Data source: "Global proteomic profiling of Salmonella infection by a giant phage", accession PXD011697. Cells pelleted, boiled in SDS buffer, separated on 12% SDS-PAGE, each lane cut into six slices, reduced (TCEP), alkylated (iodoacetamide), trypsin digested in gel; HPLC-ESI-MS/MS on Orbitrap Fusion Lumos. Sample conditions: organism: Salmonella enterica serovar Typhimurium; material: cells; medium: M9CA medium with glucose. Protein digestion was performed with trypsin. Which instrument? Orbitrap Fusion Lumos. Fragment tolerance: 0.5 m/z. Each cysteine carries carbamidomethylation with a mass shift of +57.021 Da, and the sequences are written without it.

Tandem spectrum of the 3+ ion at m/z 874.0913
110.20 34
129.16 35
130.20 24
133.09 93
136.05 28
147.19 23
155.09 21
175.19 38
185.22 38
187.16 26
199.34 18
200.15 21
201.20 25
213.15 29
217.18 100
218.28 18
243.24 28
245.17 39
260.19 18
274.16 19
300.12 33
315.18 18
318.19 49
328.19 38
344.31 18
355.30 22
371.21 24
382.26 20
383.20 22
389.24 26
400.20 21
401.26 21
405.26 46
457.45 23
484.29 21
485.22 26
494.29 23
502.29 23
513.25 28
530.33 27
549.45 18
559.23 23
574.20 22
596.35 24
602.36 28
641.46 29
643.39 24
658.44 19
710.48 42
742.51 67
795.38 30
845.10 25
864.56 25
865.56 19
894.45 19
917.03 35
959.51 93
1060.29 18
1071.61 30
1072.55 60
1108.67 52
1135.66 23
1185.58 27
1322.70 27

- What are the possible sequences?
  MLCPGFIDQHVHLIGGGGEAGPTTR (prob. 0.90)

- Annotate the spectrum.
  110.20 (H immonium) | 175.19 (y1) | 217.18 (a2) | 245.17 (b2) | 405.26 (b3) | 484.29 (b4-H2O) | 502.29 (b4) | 513.25 (y5-H2O) | 559.23 (b5) | 602.36 (y6) | 917.03 (b17++) | 959.51 (y11) | 1060.29 (y21++) | 1072.55 (y12) | 1108.67 (y22++) | 1185.58 (y13) | 1322.70 (y14)